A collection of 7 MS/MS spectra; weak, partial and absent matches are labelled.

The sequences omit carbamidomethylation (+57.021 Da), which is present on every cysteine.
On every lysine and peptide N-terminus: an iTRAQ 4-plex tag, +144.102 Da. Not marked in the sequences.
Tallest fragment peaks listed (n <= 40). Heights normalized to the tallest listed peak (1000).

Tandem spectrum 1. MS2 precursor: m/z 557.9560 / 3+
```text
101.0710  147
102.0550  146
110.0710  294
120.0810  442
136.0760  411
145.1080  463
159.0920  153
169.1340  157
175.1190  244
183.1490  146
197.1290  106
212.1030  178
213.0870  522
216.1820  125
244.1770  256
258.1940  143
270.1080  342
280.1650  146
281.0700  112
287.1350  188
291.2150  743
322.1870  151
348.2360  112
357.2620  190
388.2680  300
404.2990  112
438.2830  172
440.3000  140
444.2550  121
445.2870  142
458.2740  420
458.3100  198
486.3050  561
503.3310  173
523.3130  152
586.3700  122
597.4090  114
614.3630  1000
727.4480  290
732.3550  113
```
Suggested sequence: TLEEDEEELFK selected as M+2 [40%]; alternatively something unlisted [60%]
Fragment annotation:
102.06,immonium E
120.08,immonium F
145.11,intact tag
291.22,y1
438.28,y2
732.36,b5

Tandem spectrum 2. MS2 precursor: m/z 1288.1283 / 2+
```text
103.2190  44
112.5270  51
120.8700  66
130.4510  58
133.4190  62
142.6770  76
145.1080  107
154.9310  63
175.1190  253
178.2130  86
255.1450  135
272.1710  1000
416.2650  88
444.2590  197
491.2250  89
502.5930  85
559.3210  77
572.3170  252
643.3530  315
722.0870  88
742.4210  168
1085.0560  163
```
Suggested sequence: VAEQAVYYGIDAFSQLCQDPR selected as M+1 [90%]
Fragment annotation:
145.11,intact tag
175.12,y1
255.15,y2-NH3
272.17,y2
416.27,a3
444.26,b3
572.32,b4
643.35,b5
742.42,b6

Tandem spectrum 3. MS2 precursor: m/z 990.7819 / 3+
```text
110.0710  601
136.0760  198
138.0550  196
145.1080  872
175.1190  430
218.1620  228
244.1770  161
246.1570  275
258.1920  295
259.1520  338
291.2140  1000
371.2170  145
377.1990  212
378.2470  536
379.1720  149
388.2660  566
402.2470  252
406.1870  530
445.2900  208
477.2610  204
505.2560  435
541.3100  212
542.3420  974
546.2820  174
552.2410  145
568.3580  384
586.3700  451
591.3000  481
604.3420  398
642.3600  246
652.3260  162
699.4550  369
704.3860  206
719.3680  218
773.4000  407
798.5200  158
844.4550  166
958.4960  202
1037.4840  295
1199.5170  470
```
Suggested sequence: NFGQLSMDPN[Deamidated]GHSFCSSSVMTYSK [85%]; alternatively something unlisted [15%]
Fragment annotation:
110.07,immonium H
136.08,immonium Y
145.11,intact tag
259.15,b1
291.21,y1
378.25,y2
541.31,y3
591.30,b4
642.36,y4
704.39,b5
773.40,y5
1037.48,b8

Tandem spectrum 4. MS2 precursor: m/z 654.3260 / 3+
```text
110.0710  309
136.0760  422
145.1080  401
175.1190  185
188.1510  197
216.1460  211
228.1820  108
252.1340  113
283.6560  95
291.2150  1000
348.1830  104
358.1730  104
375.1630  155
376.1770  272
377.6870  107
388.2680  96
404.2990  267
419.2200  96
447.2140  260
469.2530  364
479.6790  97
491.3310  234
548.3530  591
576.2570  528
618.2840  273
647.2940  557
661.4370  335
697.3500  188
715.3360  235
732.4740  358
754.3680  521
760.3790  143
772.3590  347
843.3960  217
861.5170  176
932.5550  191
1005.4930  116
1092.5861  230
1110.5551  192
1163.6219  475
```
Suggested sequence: GPP[Oxidation]GPMGPPGLAGPP[Oxidation]GESGR [70%]; alternatively something unlisted [30%]
Fragment annotation:
145.11,intact tag
175.12,y1
252.13,internal GPP
358.17,y7++
469.25,b4
618.28,y6
697.35,b6
715.34,y7
754.37,b7
772.36,y8
843.40,y9
1005.49,b10
1110.56,y12

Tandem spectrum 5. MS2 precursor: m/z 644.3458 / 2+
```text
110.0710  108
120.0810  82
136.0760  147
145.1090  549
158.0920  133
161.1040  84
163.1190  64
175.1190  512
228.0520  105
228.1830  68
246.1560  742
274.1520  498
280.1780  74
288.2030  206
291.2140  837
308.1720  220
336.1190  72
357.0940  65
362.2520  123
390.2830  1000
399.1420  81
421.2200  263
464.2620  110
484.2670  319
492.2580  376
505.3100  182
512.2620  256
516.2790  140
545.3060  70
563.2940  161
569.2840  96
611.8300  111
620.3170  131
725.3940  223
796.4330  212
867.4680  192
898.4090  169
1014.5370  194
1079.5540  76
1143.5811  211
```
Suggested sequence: EFAAGYN[Deamidated]VK [99%]
Fragment annotation:
120.08,immonium F
136.08,immonium Y
145.11,intact tag
246.16,a1
274.15,b1
291.21,y1
336.12,internal GYN[Deamidated]
390.28,y2
421.22,b2
464.26,a3
492.26,b3
505.31,y3
563.29,b4
620.32,b5
725.39,y5
796.43,y6
867.47,y7
898.41,b7
1014.54,y8

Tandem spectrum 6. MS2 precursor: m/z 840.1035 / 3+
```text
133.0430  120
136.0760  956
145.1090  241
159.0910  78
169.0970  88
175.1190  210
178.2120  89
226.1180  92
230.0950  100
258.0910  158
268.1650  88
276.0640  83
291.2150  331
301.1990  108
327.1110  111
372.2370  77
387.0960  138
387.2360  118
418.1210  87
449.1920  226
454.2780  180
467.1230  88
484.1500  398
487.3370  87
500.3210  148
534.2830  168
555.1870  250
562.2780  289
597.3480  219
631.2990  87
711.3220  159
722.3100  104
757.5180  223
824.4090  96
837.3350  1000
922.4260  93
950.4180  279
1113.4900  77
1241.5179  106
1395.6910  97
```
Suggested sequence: VAGPQPAQTGAPQGSLGEYLFER selected as M+1 [60%]; alternatively something unlisted [40%]
Fragment annotation:
136.08,immonium Y
145.11,intact tag
175.12,y1
226.12,y3++
372.24,b3
597.35,b5
1395.69,y12

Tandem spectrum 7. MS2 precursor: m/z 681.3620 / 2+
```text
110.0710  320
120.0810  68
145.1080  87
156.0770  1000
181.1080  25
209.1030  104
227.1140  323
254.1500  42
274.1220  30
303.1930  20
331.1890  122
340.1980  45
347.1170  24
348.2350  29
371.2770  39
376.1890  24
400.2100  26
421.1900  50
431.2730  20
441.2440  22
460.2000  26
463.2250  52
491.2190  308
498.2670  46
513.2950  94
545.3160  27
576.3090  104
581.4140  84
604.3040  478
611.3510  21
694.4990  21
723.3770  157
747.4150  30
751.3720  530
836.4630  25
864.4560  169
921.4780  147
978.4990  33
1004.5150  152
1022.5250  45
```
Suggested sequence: WCLFLGTLAH [99%]
Fragment annotation:
110.07,immonium H
120.08,immonium F
145.11,intact tag
156.08,y1
209.10,y2-H2O
227.11,y2
274.12,internal CL
303.19,a1
331.19,b1
340.20,y3
421.19,internal CLF
441.24,y4
463.23,a2
491.22,b2
498.27,y5
576.31,a3
604.30,b3
611.35,y6
723.38,a4
751.37,b4
836.46,a5
864.46,b5
921.48,b6
1004.52,b7-H2O
1022.53,b7

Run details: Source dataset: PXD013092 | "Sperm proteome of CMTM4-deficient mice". The sample originates from Mus musculus. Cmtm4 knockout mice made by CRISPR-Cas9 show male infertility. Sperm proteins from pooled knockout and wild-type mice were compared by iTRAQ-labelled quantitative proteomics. Sample details: material: sperm; itraq mix: Cmtm4 knockout and wild type. For digestion, trypsin was used. Measured on Q Exactive.